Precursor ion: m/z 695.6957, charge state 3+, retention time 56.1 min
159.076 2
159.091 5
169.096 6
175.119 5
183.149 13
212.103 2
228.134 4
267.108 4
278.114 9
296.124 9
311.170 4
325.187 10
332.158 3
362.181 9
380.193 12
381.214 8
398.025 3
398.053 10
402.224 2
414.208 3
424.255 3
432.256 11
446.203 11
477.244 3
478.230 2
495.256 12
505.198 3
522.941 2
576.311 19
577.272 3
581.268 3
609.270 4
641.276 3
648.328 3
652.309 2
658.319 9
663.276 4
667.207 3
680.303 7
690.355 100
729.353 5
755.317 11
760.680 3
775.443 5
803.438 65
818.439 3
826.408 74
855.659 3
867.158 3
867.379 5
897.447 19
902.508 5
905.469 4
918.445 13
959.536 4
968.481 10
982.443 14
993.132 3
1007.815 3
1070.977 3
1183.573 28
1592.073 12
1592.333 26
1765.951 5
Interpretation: HELPVNLVGASAAPAYNYAK - confident
Matched intensity: 68%; Protein: Spectrin beta chain (A0A3Q0KNV9); Position in protein: 2235-2254; Species: Schistosoma mansoni; Neutral mass: 2084.065 Da; Residues the ladder does not order: H1-E2, A10-S11, Y18-K20
Identified fragments: int. AS = 159.076; int. AP = 169.096; int. NL = 228.134; b2 = 267.108; int. YN = 278.114; int. PVN = 311.170; int. PAY = 332.158; b3-H2O = 362.181; b3 = 380.193; y3 = 381.214; b7++ = 402.224; int. LPVN = 424.255; int. PAYN = 446.203; b4 = 477.244; y4-NH3 = 478.230; y4 = 495.256; b5 = 576.311; int. PAYNY = 609.270; y5 = 658.319; int. PAYNYA = 680.303; b6 = 690.355; y6 = 729.353; a7 = 775.443; b7 = 803.438; y7 = 826.408; y8 = 897.447; b8 = 902.508; b9 = 959.536; y9 = 968.481; y12 = 1183.573

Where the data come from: This one is from Schistosoma mansoni. Reanalysis of shotgun proteomics data from dissected esophageal fragments of adult Schistosoma mansoni worms, aimed at characterising esophageal gland proteins (such as MEG proteins) as potential vaccine antigens. The original design compared esophageal fragments with the posterior male body as a reference proteome. Conditions of this sample: material: esophageal fragment of adult worm; time: adult, 45 days after mouse infection. Peptides were generated by digestion with trypsin. The experiment used Q Exactive HF as its mass spectrometer.